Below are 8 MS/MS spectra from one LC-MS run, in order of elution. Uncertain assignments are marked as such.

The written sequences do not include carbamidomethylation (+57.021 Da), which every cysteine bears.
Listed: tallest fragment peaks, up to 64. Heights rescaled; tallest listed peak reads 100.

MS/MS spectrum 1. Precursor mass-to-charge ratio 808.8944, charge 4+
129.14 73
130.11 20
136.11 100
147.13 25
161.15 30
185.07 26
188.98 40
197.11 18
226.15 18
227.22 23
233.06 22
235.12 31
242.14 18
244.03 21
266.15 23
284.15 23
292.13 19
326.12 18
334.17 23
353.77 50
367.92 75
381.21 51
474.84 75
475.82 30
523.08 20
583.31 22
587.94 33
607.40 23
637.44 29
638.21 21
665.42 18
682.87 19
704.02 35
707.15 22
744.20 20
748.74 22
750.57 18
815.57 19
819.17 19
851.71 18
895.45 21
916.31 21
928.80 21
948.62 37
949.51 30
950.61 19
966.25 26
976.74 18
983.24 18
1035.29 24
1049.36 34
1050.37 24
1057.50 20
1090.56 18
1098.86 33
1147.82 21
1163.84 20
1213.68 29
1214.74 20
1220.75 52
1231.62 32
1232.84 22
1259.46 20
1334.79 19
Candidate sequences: {"STYQESLHGISEDLTLKPVSS[Phospho]ATYYPHK isolated at M+1": 0.35, "STYQESLHGISEDLTLKPVSSAT[Phospho]YYPHK isolated at M+1": 0.30, "STYQESLHGISEDLTLKPVS[Phospho]SATYYPHK isolated at M+1": 0.20}
Peak identities (best match):
129.14 73 y1-H2O+
130.11 20 n/a
136.11 100 Y immonium
147.13 25 y1+
161.15 30 a2+
185.07 26 n/a
188.98 40 b2+
197.11 18 n/a
226.15 18 n/a
227.22 23 n/a
233.06 22 n/a
235.12 31 n/a
242.14 18 n/a
244.03 21 n/a
266.15 23 y2-H2O+
284.15 23 y2+
292.13 19 n/a
326.12 18 n/a
334.17 23 b3-H2O+
353.77 50 n/a
367.92 75 n/a
381.21 51 y3+
474.84 75 y8-H3PO4++
475.82 30 n/a
523.08 20 n/a
583.31 22 n/a
587.94 33 n/a
607.40 23 n/a
637.44 29 n/a
638.21 21 n/a
665.42 18 y11++
682.87 19 n/a
704.02 35 n/a
707.15 22 y5+
744.20 20 n/a
748.74 22 n/a
750.57 18 n/a
815.57 19 n/a
819.17 19 n/a
851.71 18 n/a
895.45 21 n/a
916.31 21 n/a
928.80 21 n/a
948.62 37 y8-H3PO4+
949.51 30 n/a
950.61 19 n/a
966.25 26 y17-H3PO4++
976.74 18 n/a
983.24 18 n/a
1035.29 24 n/a
1049.36 34 n/a
1050.37 24 n/a
1057.50 20 n/a
1090.56 18 n/a
1098.86 33 n/a
1147.82 21 n/a
1163.84 20 b22-H3PO4++
1213.68 29 n/a
1214.74 20 n/a
1220.75 52 n/a
1231.62 32 y11-H3PO4+
1232.84 22 n/a
1259.46 20 n/a
1334.79 19 n/a

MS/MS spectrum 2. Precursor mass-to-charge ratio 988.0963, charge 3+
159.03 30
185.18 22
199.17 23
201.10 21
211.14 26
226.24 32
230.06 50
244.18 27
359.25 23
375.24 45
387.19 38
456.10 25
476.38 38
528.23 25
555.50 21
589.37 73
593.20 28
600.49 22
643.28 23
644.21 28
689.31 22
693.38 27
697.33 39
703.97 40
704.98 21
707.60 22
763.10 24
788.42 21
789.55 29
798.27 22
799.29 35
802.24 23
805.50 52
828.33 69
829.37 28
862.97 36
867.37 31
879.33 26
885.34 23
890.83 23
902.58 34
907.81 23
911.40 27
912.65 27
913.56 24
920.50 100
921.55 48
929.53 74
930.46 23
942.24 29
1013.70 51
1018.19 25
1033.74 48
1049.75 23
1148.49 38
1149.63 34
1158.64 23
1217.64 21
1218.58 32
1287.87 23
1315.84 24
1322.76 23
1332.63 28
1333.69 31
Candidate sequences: {"MPTNRIDTPCES[Phospho]EDSDLDTDLTSIR isolated at M+1": 0.50, "MPTNRIDTPCESEDS[Phospho]DLDTDLTSIR isolated at M+1": 0.35, "MPTNRIDT[Phospho]PCESEDSDLDTDLTSIR isolated at M+1": 0.15}
Peak identities (best match):
159.03 30 n/a
185.18 22 n/a
199.17 23 n/a
201.10 21 a2+
211.14 26 b2-H2O+
226.24 32 n/a
230.06 50 n/a
244.18 27 n/a
359.25 23 n/a
375.24 45 y3+
387.19 38 n/a
456.10 25 n/a
476.38 38 y4+
528.23 25 n/a
555.50 21 n/a
589.37 73 y5+
593.20 28 n/a
600.49 22 b5+
643.28 23 n/a
644.21 28 n/a
689.31 22 n/a
693.38 27 n/a
697.33 39 n/a
703.97 40 n/a
704.98 21 n/a
707.60 22 n/a
763.10 24 n/a
788.42 21 y7-NH3+
789.55 29 n/a
798.27 22 n/a
799.29 35 n/a
802.24 23 n/a
805.50 52 y7+
828.33 69 b7+
829.37 28 b7+ isotope
862.97 36 n/a
867.37 31 n/a
879.33 26 y15-H2O++ or y23-H3PO4+++
885.34 23 n/a
890.83 23 n/a
902.58 34 n/a
907.81 23 b15++
911.40 27 b8-H2O+
912.65 27 n/a
913.56 24 n/a
920.50 100 y8+
921.55 48 y8+ isotope
929.53 74 b8+
930.46 23 b8+ isotope
942.24 29 n/a
1013.70 51 n/a
1018.19 25 n/a
1033.74 48 y9+
1049.75 23 n/a
1148.49 38 y10+
1149.63 34 y10+ isotope
1158.64 23 a10+
1217.64 21 y11-H2O+
1218.58 32 n/a
1287.87 23 n/a
1315.84 24 n/a
1322.76 23 n/a
1332.63 28 n/a
1333.69 31 n/a

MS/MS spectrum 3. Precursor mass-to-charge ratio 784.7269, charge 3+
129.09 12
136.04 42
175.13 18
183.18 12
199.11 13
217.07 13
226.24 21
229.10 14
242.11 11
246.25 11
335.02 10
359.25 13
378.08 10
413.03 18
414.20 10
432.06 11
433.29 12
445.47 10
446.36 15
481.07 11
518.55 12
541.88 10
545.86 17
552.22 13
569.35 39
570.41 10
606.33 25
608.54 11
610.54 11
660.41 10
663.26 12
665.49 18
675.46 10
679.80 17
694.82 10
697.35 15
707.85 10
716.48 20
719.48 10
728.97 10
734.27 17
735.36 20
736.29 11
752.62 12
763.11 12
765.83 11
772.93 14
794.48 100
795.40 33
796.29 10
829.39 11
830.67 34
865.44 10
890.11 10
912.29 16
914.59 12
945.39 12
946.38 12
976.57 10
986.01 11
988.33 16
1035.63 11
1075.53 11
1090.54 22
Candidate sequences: {"NRN[Deamidated]GSS[Phospho]QYISELQPQPILAR": 0.75, "N[Deamidated]RNGSS[Phospho]QYISELQPQPILAR": 0.10, "none of these": 0.15}
Peak identities (best match):
129.09 12 n/a
136.04 42 Y immonium
175.13 18 y1+
183.18 12 n/a
199.11 13 n/a
217.07 13 n/a
226.24 21 n/a
229.10 14 y2-NH3+
242.11 11 n/a
246.25 11 y2+
335.02 10 n/a
359.25 13 y3+
378.08 10 n/a
413.03 18 n/a
414.20 10 n/a
432.06 11 n/a
433.29 12 n/a
445.47 10 n/a
446.36 15 n/a
481.07 11 n/a
518.55 12 y9++
541.88 10 n/a
545.86 17 b10-H3PO4++
552.22 13 n/a
569.35 39 y5+
570.41 10 y5+ isotope
606.33 25 n/a
608.54 11 n/a
610.54 11 b11-H3PO4++
660.41 10 n/a
663.26 12 n/a
665.49 18 n/a
675.46 10 n/a
679.80 17 n/a
694.82 10 n/a
697.35 15 y6+ or b6+
707.85 10 n/a
716.48 20 n/a
719.48 10 n/a
728.97 10 n/a
734.27 17 n/a
735.36 20 n/a
736.29 11 n/a
752.62 12 n/a
763.11 12 n/a
765.83 11 n/a
772.93 14 n/a
794.48 100 y7+
795.40 33 y7+ isotope
796.29 10 n/a
829.39 11 n/a
830.67 34 n/a
865.44 10 n/a
890.11 10 n/a
912.29 16 y15++
914.59 12 n/a
945.39 12 n/a
946.38 12 n/a
976.57 10 n/a
986.01 11 n/a
988.33 16 b8+
1035.63 11 y9+
1075.53 11 n/a
1090.54 22 b10-H3PO4+

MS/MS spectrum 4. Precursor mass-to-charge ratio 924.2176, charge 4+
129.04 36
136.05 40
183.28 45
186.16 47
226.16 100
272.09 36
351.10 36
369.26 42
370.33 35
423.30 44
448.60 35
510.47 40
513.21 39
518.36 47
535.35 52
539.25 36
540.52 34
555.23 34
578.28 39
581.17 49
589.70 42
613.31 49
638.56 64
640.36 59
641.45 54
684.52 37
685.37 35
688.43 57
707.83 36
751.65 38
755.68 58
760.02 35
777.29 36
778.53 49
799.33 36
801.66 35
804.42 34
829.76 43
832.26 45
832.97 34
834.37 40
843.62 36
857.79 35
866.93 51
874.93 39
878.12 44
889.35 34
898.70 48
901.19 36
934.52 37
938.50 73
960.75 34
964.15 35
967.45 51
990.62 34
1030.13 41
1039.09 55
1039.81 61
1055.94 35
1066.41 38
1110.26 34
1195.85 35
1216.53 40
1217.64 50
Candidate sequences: {"NS[Phospho]PAFPTHSASITPQPLASPTPVVNYANITSAHPK isolated at M+1": 0.35, "NSPAFPTHS[Phospho]ASITPQPLASPTPVVNYANITSAHPK isolated at M+1": 0.20, "NSPAFPT[Phospho]HSASITPQPLASPTPVVNYANITSAHPK isolated at M+1": 0.15, "NSPAFPTHSAS[Phospho]ITPQPLASPTPVVNYANITSAHPK isolated at M+1": 0.15, "none of these": 0.15}
Peak identities (best match):
129.04 36 n/a
136.05 40 Y immonium
183.28 45 n/a
186.16 47 n/a
226.16 100 n/a
272.09 36 n/a
351.10 36 a3+
369.26 42 n/a
370.33 35 n/a
423.30 44 n/a
448.60 35 n/a
510.47 40 b9++
513.21 39 n/a
518.36 47 n/a
535.35 52 n/a
539.25 36 y5+
540.52 34 n/a
555.23 34 n/a
578.28 39 n/a
581.17 49 n/a
589.70 42 n/a
613.31 49 n/a
638.56 64 n/a
640.36 59 y6+
641.45 54 n/a
684.52 37 n/a
685.37 35 n/a
688.43 57 n/a
707.83 36 n/a
751.65 38 n/a
755.68 58 n/a
760.02 35 n/a
777.29 36 n/a
778.53 49 n/a
799.33 36 n/a
801.66 35 n/a
804.42 34 n/a
829.76 43 n/a
832.26 45 n/a
832.97 34 n/a
834.37 40 b8-H3PO4+
843.62 36 n/a
857.79 35 n/a
866.93 51 n/a
874.93 39 n/a
878.12 44 n/a
889.35 34 n/a
898.70 48 y17++
901.19 36 n/a
934.52 37 n/a
938.50 73 y9+
960.75 34 n/a
964.15 35 n/a
967.45 51 n/a
990.62 34 y19++
1030.13 41 n/a
1039.09 55 y20++
1039.81 61 n/a
1055.94 35 n/a
1066.41 38 n/a
1110.26 34 n/a
1195.85 35 n/a
1216.53 40 n/a
1217.64 50 n/a

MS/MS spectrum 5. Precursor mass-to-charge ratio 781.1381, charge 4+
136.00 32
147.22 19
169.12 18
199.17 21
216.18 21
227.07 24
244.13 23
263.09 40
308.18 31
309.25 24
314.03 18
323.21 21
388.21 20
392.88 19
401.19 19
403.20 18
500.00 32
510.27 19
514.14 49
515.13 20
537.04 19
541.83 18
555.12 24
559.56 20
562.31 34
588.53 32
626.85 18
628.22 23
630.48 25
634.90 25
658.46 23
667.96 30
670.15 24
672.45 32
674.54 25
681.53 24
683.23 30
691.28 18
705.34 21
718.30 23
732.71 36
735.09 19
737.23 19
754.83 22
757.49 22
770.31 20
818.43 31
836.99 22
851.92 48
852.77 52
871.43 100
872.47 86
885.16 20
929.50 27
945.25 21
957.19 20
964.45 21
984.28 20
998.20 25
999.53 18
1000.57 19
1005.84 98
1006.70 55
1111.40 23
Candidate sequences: {"S[Phospho]HSTS[Phospho]PQILPPLPVGISQHLPSQQQQR isolated at M+1": 0.40, "SHS[Phospho]TS[Phospho]PQILPPLPVGISQHLPSQQQQR isolated at M+1": 0.15, "S[Phospho]HS[Phospho]TSPQILPPLPVGISQHLPSQQQQR isolated at M+1": 0.10, "SHST[Phospho]S[Phospho]PQILPPLPVGISQHLPSQQQQR isolated at M+1": 0.10, "none of these": 0.25}
Peak identities (best match):
136.00 32 n/a
147.22 19 n/a
169.12 18 n/a
199.17 21 n/a
216.18 21 y3++
227.07 24 n/a
244.13 23 n/a
263.09 40 n/a
308.18 31 n/a
309.25 24 n/a
314.03 18 n/a
323.21 21 n/a
388.21 20 n/a
392.88 19 n/a
401.19 19 n/a
403.20 18 n/a
500.00 32 b8++
510.27 19 n/a
514.14 49 n/a
515.13 20 n/a
537.04 19 n/a
541.83 18 n/a
555.12 24 n/a
559.56 20 n/a
562.31 34 n/a
588.53 32 n/a
626.85 18 n/a
628.22 23 n/a
630.48 25 n/a
634.90 25 n/a
658.46 23 n/a
667.96 30 n/a
670.15 24 n/a
672.45 32 n/a
674.54 25 n/a
681.53 24 n/a
683.23 30 n/a
691.28 18 n/a
705.34 21 n/a
718.30 23 n/a
732.71 36 n/a
735.09 19 n/a
737.23 19 n/a
754.83 22 n/a
757.49 22 n/a
770.31 20 n/a
818.43 31 n/a
836.99 22 n/a
851.92 48 y15++
852.77 52 n/a
871.43 100 y7+
872.47 86 n/a
885.16 20 b7+
929.50 27 n/a
945.25 21 n/a
957.19 20 y17++
964.45 21 n/a
984.28 20 n/a
998.20 25 b8+
999.53 18 n/a
1000.57 19 b18++
1005.84 98 y18++
1006.70 55 n/a
1111.40 23 b9+

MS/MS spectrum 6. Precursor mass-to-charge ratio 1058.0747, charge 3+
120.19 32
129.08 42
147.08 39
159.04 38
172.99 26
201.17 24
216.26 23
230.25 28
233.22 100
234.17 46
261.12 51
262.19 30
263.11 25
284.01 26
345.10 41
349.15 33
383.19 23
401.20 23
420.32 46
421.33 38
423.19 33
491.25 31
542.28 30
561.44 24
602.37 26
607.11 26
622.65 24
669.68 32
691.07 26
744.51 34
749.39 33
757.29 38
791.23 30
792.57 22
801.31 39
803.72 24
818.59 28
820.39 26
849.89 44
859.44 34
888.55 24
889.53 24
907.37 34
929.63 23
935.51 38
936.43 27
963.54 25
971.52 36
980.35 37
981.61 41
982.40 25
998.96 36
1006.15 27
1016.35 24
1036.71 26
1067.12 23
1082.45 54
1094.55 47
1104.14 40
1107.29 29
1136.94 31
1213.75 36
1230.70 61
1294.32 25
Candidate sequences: {"FIEAT[Phospho]KESDEDS[Phospho]DADEFFDAEEAASDK isolated at M+1": 0.45, "FIEAT[Phospho]KES[Phospho]DEDSDADEFFDAEEAASDK isolated at M+1": 0.35, "FIEATKES[Phospho]DEDS[Phospho]DADEFFDAEEAASDK isolated at M+1": 0.15}
Peak identities (best match):
120.19 32 F immonium
129.08 42 y1-H2O+
147.08 39 y1+
159.04 38 n/a
172.99 26 n/a
201.17 24 n/a
216.26 23 n/a
230.25 28 n/a
233.22 100 a2+
234.17 46 n/a
261.12 51 b2+
262.19 30 n/a
263.11 25 n/a
284.01 26 n/a
345.10 41 n/a
349.15 33 y3+
383.19 23 n/a
401.20 23 b7-H3PO4++
420.32 46 y4+
421.33 38 n/a
423.19 33 n/a
491.25 31 y5+
542.28 30 n/a
561.44 24 n/a
602.37 26 y6-H2O+
607.11 26 n/a
622.65 24 n/a
669.68 32 n/a
691.07 26 n/a
744.51 34 n/a
749.39 33 y7+
757.29 38 n/a
791.23 30 n/a
792.57 22 n/a
801.31 39 n/a
803.72 24 n/a
818.59 28 n/a
820.39 26 y8+
849.89 44 b14++
859.44 34 n/a
888.55 24 b8-H3PO4+
889.53 24 n/a
907.37 34 b15++
929.63 23 n/a
935.51 38 y9+
936.43 27 y9+ isotope
963.54 25 n/a
971.52 36 y17++
980.35 37 n/a
981.61 41 n/a
982.40 25 n/a
998.96 36 n/a
1006.15 27 n/a
1016.35 24 n/a
1036.71 26 n/a
1067.12 23 n/a
1082.45 54 y10+
1094.55 47 n/a
1104.14 40 n/a
1107.29 29 n/a
1136.94 31 y20++
1213.75 36 n/a
1230.70 61 b10+
1294.32 25 n/a

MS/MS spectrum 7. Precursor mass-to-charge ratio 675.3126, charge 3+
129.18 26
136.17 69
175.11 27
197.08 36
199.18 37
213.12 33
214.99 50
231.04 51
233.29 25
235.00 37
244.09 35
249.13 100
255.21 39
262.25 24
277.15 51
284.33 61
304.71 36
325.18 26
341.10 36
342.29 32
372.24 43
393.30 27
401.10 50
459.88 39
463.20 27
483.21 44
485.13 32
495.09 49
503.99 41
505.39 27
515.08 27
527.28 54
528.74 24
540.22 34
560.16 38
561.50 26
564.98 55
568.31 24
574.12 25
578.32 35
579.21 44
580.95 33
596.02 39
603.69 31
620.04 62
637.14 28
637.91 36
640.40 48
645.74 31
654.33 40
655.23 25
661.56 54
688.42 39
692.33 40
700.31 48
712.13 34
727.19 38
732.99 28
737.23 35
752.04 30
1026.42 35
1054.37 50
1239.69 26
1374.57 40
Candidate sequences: {"EFLLDS[Phospho]PSTNFNFFHK isolated at M+1": 0.95}
Peak identities:
129.18 26 y1-H2O+
136.17 69 n/a
175.11 27 n/a
197.08 36 n/a
199.18 37 n/a
213.12 33 n/a
214.99 50 n/a
231.04 51 n/a
233.29 25 n/a
235.00 37 n/a
244.09 35 n/a
249.13 100 a2+
255.21 39 n/a
262.25 24 n/a
277.15 51 b2+
284.33 61 y2+
304.71 36 n/a
325.18 26 n/a
341.10 36 n/a
342.29 32 n/a
372.24 43 n/a
393.30 27 n/a
401.10 50 n/a
459.88 39 n/a
463.20 27 n/a
483.21 44 n/a
485.13 32 b8++
495.09 49 n/a
503.99 41 n/a
505.39 27 n/a
515.08 27 n/a
527.28 54 n/a
528.74 24 n/a
540.22 34 n/a
560.16 38 n/a
561.50 26 n/a
564.98 55 n/a
568.31 24 n/a
574.12 25 n/a
578.32 35 y4+
579.21 44 n/a
580.95 33 n/a
596.02 39 n/a
603.69 31 n/a
620.04 62 y10++
637.14 28 n/a
637.91 36 n/a
640.40 48 n/a
645.74 31 n/a
654.33 40 n/a
655.23 25 n/a
661.56 54 n/a
688.42 39 n/a
692.33 40 y5+
700.31 48 n/a
712.13 34 n/a
727.19 38 n/a
732.99 28 n/a
737.23 35 n/a
752.04 30 n/a
1026.42 35 n/a
1054.37 50 y8+
1239.69 26 n/a
1374.57 40 n/a

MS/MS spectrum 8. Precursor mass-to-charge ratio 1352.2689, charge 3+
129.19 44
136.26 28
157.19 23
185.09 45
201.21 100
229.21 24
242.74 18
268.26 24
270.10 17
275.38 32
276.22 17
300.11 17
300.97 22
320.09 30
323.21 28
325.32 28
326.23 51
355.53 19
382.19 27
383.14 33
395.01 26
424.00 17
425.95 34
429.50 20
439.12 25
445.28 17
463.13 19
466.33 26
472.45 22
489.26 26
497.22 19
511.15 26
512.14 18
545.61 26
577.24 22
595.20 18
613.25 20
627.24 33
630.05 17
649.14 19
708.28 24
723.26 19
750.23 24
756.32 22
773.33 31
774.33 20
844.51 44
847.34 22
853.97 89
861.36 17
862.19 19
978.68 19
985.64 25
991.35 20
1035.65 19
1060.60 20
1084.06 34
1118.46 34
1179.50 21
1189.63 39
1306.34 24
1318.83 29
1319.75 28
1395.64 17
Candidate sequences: {"DISNYDPLNGEVDGVTS[Phospho]DDEDEYIEETDALGNTIKK isolated at M+1": 0.55, "DISNYDPLNGEVDGVT[Phospho]SDDEDEYIEETDALGNTIKK isolated at M+1": 0.30, "none of these": 0.15}
Peak identities (best match):
129.19 44 y1-H2O+
136.26 28 Y immonium
157.19 23 n/a
185.09 45 n/a
201.21 100 a2+
229.21 24 b2+
242.74 18 n/a
268.26 24 n/a
270.10 17 n/a
275.38 32 y2+
276.22 17 n/a
300.11 17 n/a
300.97 22 n/a
320.09 30 n/a
323.21 28 n/a
325.32 28 n/a
326.23 51 n/a
355.53 19 n/a
382.19 27 n/a
383.14 33 n/a
395.01 26 n/a
424.00 17 n/a
425.95 34 n/a
429.50 20 n/a
439.12 25 n/a
445.28 17 n/a
463.13 19 n/a
466.33 26 n/a
472.45 22 n/a
489.26 26 y4+
497.22 19 n/a
511.15 26 n/a
512.14 18 n/a
545.61 26 n/a
577.24 22 n/a
595.20 18 n/a
613.25 20 n/a
627.24 33 n/a
630.05 17 n/a
649.14 19 n/a
708.28 24 b6+
723.26 19 n/a
750.23 24 n/a
756.32 22 n/a
773.33 31 y7+
774.33 20 n/a
844.51 44 y8+
847.34 22 n/a
853.97 89 n/a
861.36 17 n/a
862.19 19 n/a
978.68 19 n/a
985.64 25 n/a
991.35 20 n/a
1035.65 19 n/a
1060.60 20 y10+
1084.06 34 y29+++
1118.46 34 n/a
1179.50 21 n/a
1189.63 39 y11+
1306.34 24 n/a
1318.83 29 y12+
1319.75 28 n/a
1395.64 17 n/a

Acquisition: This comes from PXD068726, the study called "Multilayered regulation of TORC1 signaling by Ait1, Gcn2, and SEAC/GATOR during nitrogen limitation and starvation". The sample was sourced from Saccharomyces cerevisiae. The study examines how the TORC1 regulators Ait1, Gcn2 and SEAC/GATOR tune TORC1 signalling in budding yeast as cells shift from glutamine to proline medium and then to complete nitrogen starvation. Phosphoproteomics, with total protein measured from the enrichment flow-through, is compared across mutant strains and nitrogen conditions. Proteins were digested with trypsin. For these measurements the instrument was Orbitrap Fusion Lumos. The fragment scans are low resolution (about ±0.5 m/z).